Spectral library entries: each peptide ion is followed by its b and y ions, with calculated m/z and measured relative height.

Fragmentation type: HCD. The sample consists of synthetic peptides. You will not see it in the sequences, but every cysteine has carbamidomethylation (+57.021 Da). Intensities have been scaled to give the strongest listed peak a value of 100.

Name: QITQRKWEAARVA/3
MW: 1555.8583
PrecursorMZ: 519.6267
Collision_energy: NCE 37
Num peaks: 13
189.123 2 y2
242.150 3 b2
345.224 2 y3
416.262 7 y4
487.299 33 y5
543.812 8 y9++
607.841 16 y10++
616.341 28 y6
627.357 5 b5
658.365 100 y11++
714.907 14 y12++
802.421 14 y7
930.516 6 y8

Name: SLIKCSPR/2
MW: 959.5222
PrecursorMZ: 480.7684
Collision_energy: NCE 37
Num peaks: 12
175.119 8 y1
201.123 38 b2
272.172 9 y2
314.207 2 b3
324.168 25 y5++
359.204 14 y3
380.710 11 y6++
437.252 3 y7++
519.234 92 y4
602.333 1 b5
647.329 100 y5
760.413 57 y6

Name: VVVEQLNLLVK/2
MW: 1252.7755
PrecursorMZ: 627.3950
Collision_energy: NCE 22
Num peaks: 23
147.113 19 y1
199.144 100 b2
246.181 15 y2
298.213 26 b3
359.265 9 y3
414.271 4 y7++
427.255 11 b4
472.349 5 y4
478.792 4 y8++
528.327 66 y9++
555.314 7 b5
577.861 8 y10++
586.392 16 y5
668.398 5 b6
699.476 16 y6
782.441 1 b7
827.535 20 y7
895.525 3 b8
956.578 32 y8
1008.609 4 b9
1055.646 54 y9
1107.677 4 b10
1154.714 2 y10